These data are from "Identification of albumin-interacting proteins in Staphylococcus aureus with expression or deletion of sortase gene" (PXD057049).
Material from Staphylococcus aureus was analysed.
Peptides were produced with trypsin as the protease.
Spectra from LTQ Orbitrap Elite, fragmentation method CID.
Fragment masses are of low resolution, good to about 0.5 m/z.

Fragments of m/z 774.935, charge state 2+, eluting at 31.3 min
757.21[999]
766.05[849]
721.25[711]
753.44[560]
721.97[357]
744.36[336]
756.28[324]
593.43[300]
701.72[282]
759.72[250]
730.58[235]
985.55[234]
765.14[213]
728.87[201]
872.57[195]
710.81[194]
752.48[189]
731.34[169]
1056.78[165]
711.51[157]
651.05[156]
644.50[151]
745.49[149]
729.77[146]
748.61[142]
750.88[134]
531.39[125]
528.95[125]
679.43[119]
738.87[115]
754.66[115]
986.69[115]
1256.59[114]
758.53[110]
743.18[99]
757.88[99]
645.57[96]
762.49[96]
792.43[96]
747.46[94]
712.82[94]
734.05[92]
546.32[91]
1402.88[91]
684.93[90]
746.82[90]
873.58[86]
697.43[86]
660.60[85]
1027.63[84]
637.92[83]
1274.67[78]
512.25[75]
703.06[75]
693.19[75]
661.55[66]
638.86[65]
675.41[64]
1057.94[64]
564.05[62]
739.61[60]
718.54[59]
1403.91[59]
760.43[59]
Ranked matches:
1. FTDEALDILKQKK 99%
Mods: none | Theoretical neutral mass: 1547.8559 Da | Protein's organism: Staphylococcus aureus
Labelled peaks: y9++ (528.95); y4+ (531.39); b5-H2O+ (546.32); b5+ (564.05); y10++ (593.43); y5+ (644.50); y11++ (651.05); y6-H2O+ (739.61); y6+ (757.21); p-H2O++ (766.05); b7+ (792.43); y7+ (872.57); y7+ isotope (873.58); y8+ (985.55); y8+ isotope (986.69); y9+ (1056.78); y9+ isotope (1057.94); b11-H2O+ (1256.59); b11+ (1274.67); b12+ (1402.88); b12+ isotope (1403.91)